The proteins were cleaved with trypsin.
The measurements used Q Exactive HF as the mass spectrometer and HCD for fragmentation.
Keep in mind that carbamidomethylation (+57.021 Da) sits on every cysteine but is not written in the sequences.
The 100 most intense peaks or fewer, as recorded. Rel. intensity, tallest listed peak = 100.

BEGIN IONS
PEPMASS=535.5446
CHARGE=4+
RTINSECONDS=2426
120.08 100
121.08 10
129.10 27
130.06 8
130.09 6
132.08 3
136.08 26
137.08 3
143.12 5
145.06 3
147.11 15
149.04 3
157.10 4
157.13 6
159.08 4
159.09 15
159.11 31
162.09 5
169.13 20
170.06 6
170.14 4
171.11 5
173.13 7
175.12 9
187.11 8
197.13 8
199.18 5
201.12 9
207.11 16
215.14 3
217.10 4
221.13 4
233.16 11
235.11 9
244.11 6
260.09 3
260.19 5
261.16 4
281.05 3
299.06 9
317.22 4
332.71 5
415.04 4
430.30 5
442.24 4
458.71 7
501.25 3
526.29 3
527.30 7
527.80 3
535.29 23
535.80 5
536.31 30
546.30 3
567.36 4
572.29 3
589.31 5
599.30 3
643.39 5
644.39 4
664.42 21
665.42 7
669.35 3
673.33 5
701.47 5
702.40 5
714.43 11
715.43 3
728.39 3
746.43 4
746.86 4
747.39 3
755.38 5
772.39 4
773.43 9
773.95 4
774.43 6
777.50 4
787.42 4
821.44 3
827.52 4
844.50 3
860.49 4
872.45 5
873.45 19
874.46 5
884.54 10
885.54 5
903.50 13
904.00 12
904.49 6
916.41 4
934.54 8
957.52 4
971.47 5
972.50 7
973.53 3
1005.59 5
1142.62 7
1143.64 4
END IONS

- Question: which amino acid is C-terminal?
  That is lysine (K).

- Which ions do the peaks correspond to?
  [(147.11, "y1"), (260.19, "y2"), (317.22, "y3"), (159.11, "y3^2+"), (430.30, "y4"), (567.36, "y5"), (664.42, "y6"), (332.71, "y6^2+"), (777.50, "y7"), (1005.59, "y9"), (903.50, "y16^2+"), (235.11, "b2"), (129.10, "y1-H2O"), (130.09, "y1-NH3"), (217.10, "b2-H2O"), (673.33, "b12-NH3^2+"), (207.11, "a2"), (143.12, "int LG-CO"), (145.06, "int SG"), (171.11, "int LG"), (187.11, "int SV"), (260.09, "int SGD"), (120.08, "F immonium"), (136.08, "Y immonium"), (121.08, "F immonium 13C"), (137.08, "Y immonium 13C"), (904.00, "y16^2+ 13C"), (904.49, "y16^2+ 13C2")]

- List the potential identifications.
  FSVSGDYKLHDILPHLGIK
How sure: near certain

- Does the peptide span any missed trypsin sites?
  The sequence shows 1: after K8.

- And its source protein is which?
  Serpin domain-containing protein (A0A8D0PGG6), residues 359 to 377; the same sequence is also encoded elsewhere (other genes: 23).

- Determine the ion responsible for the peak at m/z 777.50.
  m/z 777.50 corresponds to y7, i.e. the last 7 residues (LPHLGIK), charge 1+.